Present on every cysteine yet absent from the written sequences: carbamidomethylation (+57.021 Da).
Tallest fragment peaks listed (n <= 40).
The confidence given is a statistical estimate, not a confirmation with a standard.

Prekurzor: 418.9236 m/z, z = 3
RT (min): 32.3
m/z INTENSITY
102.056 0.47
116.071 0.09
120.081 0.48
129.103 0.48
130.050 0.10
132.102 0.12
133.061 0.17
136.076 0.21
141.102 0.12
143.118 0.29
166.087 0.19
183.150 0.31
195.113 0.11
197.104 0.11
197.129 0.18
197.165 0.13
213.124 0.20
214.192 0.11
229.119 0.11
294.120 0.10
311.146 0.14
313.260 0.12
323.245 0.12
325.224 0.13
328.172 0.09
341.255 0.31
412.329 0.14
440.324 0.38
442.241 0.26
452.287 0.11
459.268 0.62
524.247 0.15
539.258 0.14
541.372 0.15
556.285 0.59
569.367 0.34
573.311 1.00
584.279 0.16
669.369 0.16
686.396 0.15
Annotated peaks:
102.056	immonium E
133.061	y1
214.192	a2
229.119	y2-NH3
313.260	a3
323.245	b3-H2O
328.172	internal-NGR
341.255	b3
412.329	a4
440.324	b4
442.241	y4-NH3
459.268	y4
541.372	a5
556.285	y5-NH3
569.367	b5
573.311	y5
669.369	y6-NH3
686.396	y6
Peptide: KIVVELNGRLN (prob. 99%)
Modified residues: none
Explained intensity: 56%
Cleavages seen: 6 of 10
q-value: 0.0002

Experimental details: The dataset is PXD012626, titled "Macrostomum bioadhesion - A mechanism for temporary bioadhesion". Source species: Macrostomum lignano. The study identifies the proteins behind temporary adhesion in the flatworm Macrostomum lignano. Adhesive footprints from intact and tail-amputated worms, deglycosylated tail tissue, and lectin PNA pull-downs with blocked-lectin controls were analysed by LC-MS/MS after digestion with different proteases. Digest: Lys-N. The measurements used Q Exactive as the mass spectrometer and HCD for fragmentation.